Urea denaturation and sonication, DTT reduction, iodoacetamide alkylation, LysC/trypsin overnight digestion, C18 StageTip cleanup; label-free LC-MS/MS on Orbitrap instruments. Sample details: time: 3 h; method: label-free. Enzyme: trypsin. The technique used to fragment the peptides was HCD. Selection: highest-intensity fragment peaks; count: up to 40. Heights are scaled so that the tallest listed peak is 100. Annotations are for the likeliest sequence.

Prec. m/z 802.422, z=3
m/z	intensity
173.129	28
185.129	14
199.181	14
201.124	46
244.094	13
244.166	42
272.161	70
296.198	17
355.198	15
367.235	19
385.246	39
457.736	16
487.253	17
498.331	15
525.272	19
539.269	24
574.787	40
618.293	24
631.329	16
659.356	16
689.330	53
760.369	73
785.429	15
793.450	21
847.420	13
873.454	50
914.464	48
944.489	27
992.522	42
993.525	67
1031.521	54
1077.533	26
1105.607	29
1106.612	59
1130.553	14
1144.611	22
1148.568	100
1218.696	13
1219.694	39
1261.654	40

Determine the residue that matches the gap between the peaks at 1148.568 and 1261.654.
A difference of 113.086 is observed; it matches leucine or isoleucine (L/I), residue mass 113.084.

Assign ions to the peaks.
y2 +PK 244.17 | y4 +NE 487.25 | y5 +M 618.29 | y6 +A 689.33 | y7 +A 760.37 | y8 +I 873.45 | y9 +A 944.49 | y10 +S 1031.52 | y11 +L 1144.61 | b8 785.43 | b9 +E 914.46 | b10 +Y 1077.53 | b11 +A 1148.57 | b12 +I 1261.65 | y3-H2O 355.20 | b11-H2O 1130.55 | int SL-CO 173.13 | int AI 185.13 | int SL 201.12 | int NE 244.09 | int LSA 272.16 | int AILS 385.25

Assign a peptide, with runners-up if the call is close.
PLLGGSLM(+15.99)EYAILSAIAAMNEPK
Match confidence: very high, 99%
Close rivals: nothing close